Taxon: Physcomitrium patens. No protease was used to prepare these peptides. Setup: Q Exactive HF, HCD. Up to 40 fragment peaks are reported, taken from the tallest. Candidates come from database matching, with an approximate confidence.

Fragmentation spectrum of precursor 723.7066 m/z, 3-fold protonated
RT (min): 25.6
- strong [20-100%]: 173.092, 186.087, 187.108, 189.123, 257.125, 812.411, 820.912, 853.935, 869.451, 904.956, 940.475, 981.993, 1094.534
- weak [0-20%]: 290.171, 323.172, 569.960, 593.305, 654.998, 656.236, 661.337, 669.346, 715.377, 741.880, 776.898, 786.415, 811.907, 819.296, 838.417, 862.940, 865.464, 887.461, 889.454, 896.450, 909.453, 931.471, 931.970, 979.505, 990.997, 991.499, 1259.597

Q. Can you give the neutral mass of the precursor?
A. In daltons, 2168.098, from (m/z − 1.00728) × 3.

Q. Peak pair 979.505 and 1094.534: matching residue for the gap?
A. Gap: 115.029 | Match: aspartate (D) | Residue mass: 115.027

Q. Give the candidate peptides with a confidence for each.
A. ANAPGQRAVNDPKYGTPAATAV (0.99)

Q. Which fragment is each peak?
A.
AT internal 173.092
b2 186.087
y2 189.123
b3 257.125
y3 290.171
b14++ 741.880
b16-H2O++ 811.907
b16++ 820.912
b9 865.464
b18-NH3++ 896.450
b18++ 904.956
b19-H2O++ 931.471
b19-NH3++ 931.970
b19++ 940.475
b10 979.505
b20-H2O++ 981.993
b20++ 990.997
b20++ isotope 991.499
b11 1094.534

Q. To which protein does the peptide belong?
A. Uncharacterized protein (LOC112281375, A9SPV7), residues 153 to 174.

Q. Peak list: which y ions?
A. y2 and y3.

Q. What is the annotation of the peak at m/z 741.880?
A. m/z 741.880 is identified as b14++, representing the first 14 residues (ANAPGQRAVNDPKY), charge 2+.

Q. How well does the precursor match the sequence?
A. The error is +0.2 ppm relative to the theoretical m/z of 723.7064.